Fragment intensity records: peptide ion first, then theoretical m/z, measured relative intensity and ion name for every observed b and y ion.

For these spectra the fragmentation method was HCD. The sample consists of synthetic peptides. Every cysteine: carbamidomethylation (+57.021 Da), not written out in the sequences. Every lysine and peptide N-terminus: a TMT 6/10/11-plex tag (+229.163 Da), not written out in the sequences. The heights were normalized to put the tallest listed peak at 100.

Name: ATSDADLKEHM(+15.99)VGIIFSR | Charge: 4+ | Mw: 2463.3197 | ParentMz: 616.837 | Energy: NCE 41
175.119=24[y1] 262.151=5[y2] 301.207=12[b1]
402.255=8[b2] 409.219=17[y3] 489.287=8[b3]
509.612=20[b10 3+] 522.303=28[y4] 558.624=5[b11 3+]
604.314=53[b4] 610.654=2[b13 3+] 630.864=65[b8 2+]
635.388=11[y5] 675.351=11[b5] 692.409=61[y6]
695.385=100[b9 2+] 763.914=12[b10 2+] 790.378=53[b6]
791.477=28[y7] 903.462=8[b7]

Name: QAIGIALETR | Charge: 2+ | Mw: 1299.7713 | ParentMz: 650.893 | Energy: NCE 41
175.119=57[y1] 276.167=100[y2] 358.229=65[b1]
405.209=4[y3] 429.266=59[b2] 518.293=5[y4]
542.350=27[b3] 589.330=8[y5] 599.371=78[b4]
702.414=4[y6] 712.456=47[b5] 759.436=18[y7]
783.493=48[b6] 872.520=11[y8] 896.577=9[b7]
943.557=23[y9] 1025.619=5[b8]

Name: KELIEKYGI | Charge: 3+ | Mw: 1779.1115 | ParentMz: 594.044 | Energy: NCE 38
132.102=2[y1] 189.123=3[y2] 294.218=18[b1 2+]
352.187=4[y3] 358.739=100[b2 2+] 415.281=76[b3 2+]
471.823=31[b4 2+] 536.344=41[b5 2+] 587.428=5[b1]
709.445=21[y4] 714.973=5[b6 2+] 716.471=7[b2]
825.016=2[b8 2+] 829.555=7[b3] 838.487=25[y5]
942.639=5[b4] 951.571=14[y6] 1064.655=7[y7]
1071.681=5[b5] 1193.698=5[y8]

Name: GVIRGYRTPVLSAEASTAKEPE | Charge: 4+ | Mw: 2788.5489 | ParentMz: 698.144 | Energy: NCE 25
148.060=6[y1] 245.113=92[y2] 374.156=6[y3]
401.729=2[y5 2+] 452.253=6[y6 2+] 495.769=4[y7 2+]
510.310=4[b12 3+] 533.989=4[b13 3+] 577.003=29[b14 3+]
600.682=41[b15 3+] 629.693=39[b16 3+] 663.376=33[b17 3+]
687.055=31[b18 3+] 731.414=27[y4] 800.480=2[b13 2+]
802.451=18[y5] 806.141=33[b19 3+] 849.155=100[b20 3+]
865.002=6[b14 2+] 900.520=6[b15 2+] 903.498=10[y6]
944.036=6[b16 2+] 990.531=8[y7] 994.560=4[b17 2+]
1061.568=2[y8]

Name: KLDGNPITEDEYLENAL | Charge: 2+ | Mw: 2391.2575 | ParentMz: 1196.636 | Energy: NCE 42
132.102=4[y1] 203.139=4[y2] 587.428=52[b1]
649.398=22[b8 2+] 700.512=12[b2] 713.919=12[b9 2+]
771.432=82[b10 2+] 815.539=68[b3] 835.954=24[b11 2+]
872.561=14[b4] 917.485=4[b12 2+] 986.604=100[b5]
1083.656=10[b6] 1196.740=10[b7] 1541.858=2[b10]

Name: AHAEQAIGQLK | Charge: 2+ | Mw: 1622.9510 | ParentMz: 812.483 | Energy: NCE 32
301.207=60[b1] 376.276=100[y1] 419.224=9[b6 2+]
438.266=60[b2] 489.360=41[y2] 509.303=47[b3]
617.418=14[y3] 638.346=54[b4] 662.383=54[y10 2+]
674.440=100[y4] 766.405=41[b5] 787.524=46[y5]
837.442=60[b6] 858.561=42[y6] 950.526=54[b7]
986.620=40[y7] 1007.547=26[b8] 1115.662=47[y8]
1135.606=39[b9] 1186.699=52[y9] 1248.690=32[b10]
1323.758=42[y10]

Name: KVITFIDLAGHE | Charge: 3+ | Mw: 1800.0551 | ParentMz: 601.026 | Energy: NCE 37
285.119=21[y2] 294.218=4[b1 2+] 342.141=10[y3]
343.752=7[b2 2+] 400.294=10[b3 2+] 413.178=4[y4]
450.818=12[b4 2+] 524.352=19[b5 2+] 526.262=3[y5]
580.894=10[b6 2+] 587.428=2[b1] 638.407=100[b7 2+]
641.289=1[y6] 686.497=1[b2] 694.950=19[b8 2+]
730.468=9[b9 2+] 758.979=7[b10 2+] 799.581=1[b3]
900.628=1[b4] 1047.697=1[b5] 1275.808=2[b7]